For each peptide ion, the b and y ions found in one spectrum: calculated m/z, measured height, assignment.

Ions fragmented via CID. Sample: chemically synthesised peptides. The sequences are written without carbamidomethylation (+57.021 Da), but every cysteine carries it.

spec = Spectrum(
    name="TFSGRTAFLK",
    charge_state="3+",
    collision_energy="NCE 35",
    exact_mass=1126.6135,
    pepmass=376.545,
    ms2=[(249.123, 90, "b2"), (368.229, 20, "y6^2"), (396.740, 20, "y7^2"), (440.256, 999, "y8^2"), (491.261, 50, "b9^2"), (513.790, 70, "y9^2")]
)

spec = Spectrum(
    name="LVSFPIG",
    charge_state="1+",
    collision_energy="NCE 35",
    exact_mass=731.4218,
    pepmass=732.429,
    ms2=[(213.160, 10, "b2"), (286.176, 999, "y3"), (300.192, 20, "b3"), (433.245, 180, "y4"), (447.260, 80, "b4"), (520.277, 200, "y5"), (544.313, 80, "b5"), (619.345, 20, "y6"), (657.397, 210, "b6")]
)

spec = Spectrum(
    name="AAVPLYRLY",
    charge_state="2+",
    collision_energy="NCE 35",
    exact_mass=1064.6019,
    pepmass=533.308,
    ms2=[(182.081, 10, "y1"), (242.150, 170, "b3"), (295.165, 10, "y2"), (412.737, 999, "y6^2"), (442.771, 20, "b8^2"), (451.266, 20, "y3"), (452.287, 20, "b5"), (462.271, 220, "y7^2"), (614.330, 30, "y4"), (615.350, 20, "b6"), (727.414, 10, "y5"), (771.451, 20, "b7"), (824.466, 759, "y6"), (884.535, 40, "b8"), (923.535, 10, "y7")]
)

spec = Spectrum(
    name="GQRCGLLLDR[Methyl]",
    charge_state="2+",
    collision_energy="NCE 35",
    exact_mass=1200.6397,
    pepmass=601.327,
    ms2=[(186.087, 20, "b2"), (189.135, 290, "y1"), (304.162, 30, "y2"), (342.188, 80, "b3"), (417.246, 80, "y3"), (449.750, 10, "b8^2"), (502.219, 30, "b4"), (507.263, 20, "b9^2"), (508.787, 60, "y8^2"), (530.330, 110, "y4"), (559.241, 30, "b5"), (572.816, 30, "y9^2"), (643.414, 30, "y5"), (672.325, 60, "b6"), (700.435, 150, "y6"), (785.409, 120, "b7"), (860.466, 240, "y7"), (898.493, 150, "b8"), (1013.520, 999, "b9")]
)

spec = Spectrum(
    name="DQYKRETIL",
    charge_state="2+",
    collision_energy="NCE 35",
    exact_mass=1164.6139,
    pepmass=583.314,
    ms2=[(244.093, 300, "b2"), (245.186, 60, "y2"), (380.240, 10, "y6^2"), (407.156, 100, "b3"), (410.701, 70, "b6^2"), (461.225, 300, "b7^2"), (475.276, 20, "y4"), (517.767, 999, "b8^2"), (525.801, 729, "y8^2"), (535.251, 30, "b4"), (631.377, 230, "y5"), (691.352, 60, "b5"), (759.472, 200, "y6"), (820.395, 130, "b6"), (921.442, 90, "b7"), (922.536, 280, "y7")]
)